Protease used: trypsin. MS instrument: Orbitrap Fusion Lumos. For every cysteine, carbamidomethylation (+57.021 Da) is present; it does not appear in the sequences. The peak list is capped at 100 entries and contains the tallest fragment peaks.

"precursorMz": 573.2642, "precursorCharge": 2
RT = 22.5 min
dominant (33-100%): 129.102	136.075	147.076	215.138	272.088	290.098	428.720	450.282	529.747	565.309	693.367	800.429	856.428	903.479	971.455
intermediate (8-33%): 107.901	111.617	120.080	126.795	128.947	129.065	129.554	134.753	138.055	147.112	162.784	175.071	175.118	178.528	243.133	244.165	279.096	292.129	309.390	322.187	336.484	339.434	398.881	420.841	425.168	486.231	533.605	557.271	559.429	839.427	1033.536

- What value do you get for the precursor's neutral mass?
  Neutral mass: 1144.514 Da; formula: (m/z − 1.00728) × 2.

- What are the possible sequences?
  SSDYQDKFR
P(correct): 0.99

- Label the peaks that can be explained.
  120.080: F immonium
136.075: Y immonium
147.076: a2
175.071: b2
175.118: y1
272.088: b3-H2O
279.096: int(DY)
290.098: b3
292.129: int(YQ)
322.187: y2
428.720: y6++
450.282: y3
486.231: y7++
529.747: y8++
565.309: y4
693.367: y5
856.428: y6
971.455: y7